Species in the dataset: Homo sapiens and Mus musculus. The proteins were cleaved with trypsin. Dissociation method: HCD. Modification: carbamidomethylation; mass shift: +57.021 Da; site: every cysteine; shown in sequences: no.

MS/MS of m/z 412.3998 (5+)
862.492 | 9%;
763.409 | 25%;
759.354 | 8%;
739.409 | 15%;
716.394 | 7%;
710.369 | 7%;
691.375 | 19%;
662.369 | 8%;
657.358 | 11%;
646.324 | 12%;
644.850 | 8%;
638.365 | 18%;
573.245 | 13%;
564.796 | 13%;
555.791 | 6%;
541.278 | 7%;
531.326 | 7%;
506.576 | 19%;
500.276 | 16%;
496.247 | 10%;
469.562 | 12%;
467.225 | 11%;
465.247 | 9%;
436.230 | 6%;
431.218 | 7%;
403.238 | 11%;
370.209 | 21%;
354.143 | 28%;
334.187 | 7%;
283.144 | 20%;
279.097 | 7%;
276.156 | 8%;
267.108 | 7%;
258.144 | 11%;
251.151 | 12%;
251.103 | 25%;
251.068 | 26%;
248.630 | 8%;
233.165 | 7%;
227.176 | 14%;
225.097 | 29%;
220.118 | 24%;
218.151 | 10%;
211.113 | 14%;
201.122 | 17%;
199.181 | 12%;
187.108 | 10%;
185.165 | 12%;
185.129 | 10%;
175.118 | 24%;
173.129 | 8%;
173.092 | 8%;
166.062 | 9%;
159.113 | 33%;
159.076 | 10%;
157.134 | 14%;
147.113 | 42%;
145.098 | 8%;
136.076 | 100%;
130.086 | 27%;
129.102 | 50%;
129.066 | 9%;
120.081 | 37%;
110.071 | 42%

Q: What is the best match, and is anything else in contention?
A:
1. SHELGQDYEHVTMLRDK (99%)

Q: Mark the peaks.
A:
110.071  immonium H
129.102  y1-H2O
130.086  y1-NH3
136.076  immonium Y
147.113  y1
225.097  b2
354.143  b3
431.218  y10(3+)
467.225  b4
469.562  y11(3+)
500.276  y8(2+)
531.326  y4
555.791  y9-H2O(2+)
564.796  y9(2+)
646.324  y10(2+)
662.369  y5
759.354  y12-NH3(2+)
763.409  y6
862.492  y7